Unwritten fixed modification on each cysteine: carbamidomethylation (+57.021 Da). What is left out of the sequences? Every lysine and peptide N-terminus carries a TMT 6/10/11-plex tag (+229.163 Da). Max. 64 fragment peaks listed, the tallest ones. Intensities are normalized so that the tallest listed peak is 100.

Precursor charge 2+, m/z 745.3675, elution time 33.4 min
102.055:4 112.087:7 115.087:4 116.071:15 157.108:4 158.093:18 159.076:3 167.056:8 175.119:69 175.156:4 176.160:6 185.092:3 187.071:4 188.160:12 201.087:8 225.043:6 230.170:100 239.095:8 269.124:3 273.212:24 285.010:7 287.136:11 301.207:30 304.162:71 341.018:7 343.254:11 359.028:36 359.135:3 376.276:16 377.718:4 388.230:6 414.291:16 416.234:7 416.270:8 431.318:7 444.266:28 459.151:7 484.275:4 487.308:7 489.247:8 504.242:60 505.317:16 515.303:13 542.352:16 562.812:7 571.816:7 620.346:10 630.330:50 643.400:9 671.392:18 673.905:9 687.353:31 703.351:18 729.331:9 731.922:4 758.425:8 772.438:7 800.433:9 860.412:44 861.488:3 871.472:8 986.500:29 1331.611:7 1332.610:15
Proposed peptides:
#1 AEAEGLADAEER (confidence 0.99)
Mods: only the fixed ones
Chemical formula: C58[13C]4H101N16[15N]O25
Calculated mass: 1488.7259 Da
Backbone bonds with an ion: 8 of 11
Neutral mass: 1488.720 Da
Termini: one end was not made by the enzyme
Interpreted peaks:
230.17: cleaved tag
304.16: y2
175.12: y1
504.24: y4
630.33: b4
860.41: y8
687.35: b5
301.21: b1
986.50: b8
273.21: a1
158.09: y1-17
287.14: y2-17
800.43: b6
871.47: b7
201.09: internal EA
772.44: a6
112.09: R-17 immonium
102.06: E immonium
187.07: internal EG
157.11: y1-18
159.08: internal EG-28

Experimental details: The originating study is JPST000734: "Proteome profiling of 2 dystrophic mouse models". The sample was obtained from Mus musculus. The sample: strain: C57BL/6 background; material: tibialis anterior muscle; health: mixed: healthy and Duchenne muscular dystrophy models; multiplexed genotypes: wild type, mdx, mdx52 (3 mice each); fraction: IEF fraction 09. The peptides result from digestion with trypsin. The fragmentation method was HCD, and the measurements were made on Q Exactive.